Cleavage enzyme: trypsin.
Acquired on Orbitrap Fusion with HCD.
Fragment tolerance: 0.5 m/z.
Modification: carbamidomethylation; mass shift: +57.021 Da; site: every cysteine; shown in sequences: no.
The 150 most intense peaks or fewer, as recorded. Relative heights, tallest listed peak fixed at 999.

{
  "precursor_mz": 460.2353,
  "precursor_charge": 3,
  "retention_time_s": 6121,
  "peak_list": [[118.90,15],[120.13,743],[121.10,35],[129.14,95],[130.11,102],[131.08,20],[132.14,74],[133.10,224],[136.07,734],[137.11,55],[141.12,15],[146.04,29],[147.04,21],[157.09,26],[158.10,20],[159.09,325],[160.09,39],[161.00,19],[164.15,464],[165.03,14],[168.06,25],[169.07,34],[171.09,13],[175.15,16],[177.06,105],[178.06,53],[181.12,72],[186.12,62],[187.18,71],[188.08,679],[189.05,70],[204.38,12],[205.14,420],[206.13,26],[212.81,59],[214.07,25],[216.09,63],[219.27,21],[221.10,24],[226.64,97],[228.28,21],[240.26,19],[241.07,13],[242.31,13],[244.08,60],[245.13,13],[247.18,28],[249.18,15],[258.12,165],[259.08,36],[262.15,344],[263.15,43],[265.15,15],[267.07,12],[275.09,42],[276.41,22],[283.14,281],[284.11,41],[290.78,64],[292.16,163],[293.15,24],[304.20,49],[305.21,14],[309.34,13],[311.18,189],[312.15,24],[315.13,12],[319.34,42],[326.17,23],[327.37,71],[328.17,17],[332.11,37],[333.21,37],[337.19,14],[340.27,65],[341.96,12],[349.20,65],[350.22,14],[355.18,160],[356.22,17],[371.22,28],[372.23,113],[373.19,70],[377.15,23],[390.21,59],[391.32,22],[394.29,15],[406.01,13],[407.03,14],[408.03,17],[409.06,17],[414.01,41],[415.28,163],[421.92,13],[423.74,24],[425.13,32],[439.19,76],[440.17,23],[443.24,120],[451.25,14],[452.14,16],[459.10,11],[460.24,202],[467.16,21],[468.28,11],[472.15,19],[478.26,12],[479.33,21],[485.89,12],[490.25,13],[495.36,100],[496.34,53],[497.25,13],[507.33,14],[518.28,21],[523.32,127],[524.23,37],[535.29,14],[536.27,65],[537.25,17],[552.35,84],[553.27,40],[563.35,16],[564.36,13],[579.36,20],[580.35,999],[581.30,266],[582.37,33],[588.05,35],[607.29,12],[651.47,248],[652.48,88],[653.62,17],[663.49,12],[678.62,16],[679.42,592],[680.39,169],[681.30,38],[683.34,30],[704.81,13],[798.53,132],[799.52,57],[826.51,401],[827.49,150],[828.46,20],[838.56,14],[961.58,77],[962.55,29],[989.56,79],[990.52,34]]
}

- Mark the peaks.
  205.14 [y1+ +W] | 262.15 [y2+ +G] | 390.21 [y3+ +Q] | 258.12 [b2+ +RT] | 355.18 [b3+ +P] | 226.64 [b4++ +P] | 523.32 [b5+ +A] | 580.35 [b6+ +G] | 679.42 [b7+ +V] | 340.27 [b7++] | 826.51 [b8+ +F] | 989.56 [b9+ +Y] | 244.08 [y2-H2O+] | 372.23 [y3-H2O+] | 536.27 [y4-NH3+] | 683.34 [y5-NH3+] | 129.14 [a1+] | 495.36 [b9++ or a5+] | 552.35 [a6+ or y10-H2O++] | 120.13 [imm F] | 136.07 [imm Y] | 159.09 [imm W] | 356.22 [b3+ M+1] | 391.32 [y3+ M+1] | 524.23 [b5+ M+1] | 537.25 [y4-NH3+ M+1] | 581.30 [b6+ M+1] | 680.39 [b7+ M+1] | 827.49 [b8+ M+1] | 990.52 [b9+ M+1]

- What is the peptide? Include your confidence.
  RTPPAGVFYQGW
Assignment confidence: 99%

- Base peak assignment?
  Ion b6+ is the peak at m/z 580.35: the first 6 residues (RTPPAG), charge 1+.

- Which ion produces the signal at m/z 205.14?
  Ion y1+ is the peak at m/z 205.14: the last residue (W), charge 1+.

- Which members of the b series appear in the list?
  b2, b3, b4, b5, b6, b7, b8 and b9.

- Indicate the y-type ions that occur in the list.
  y1, y2 and y3.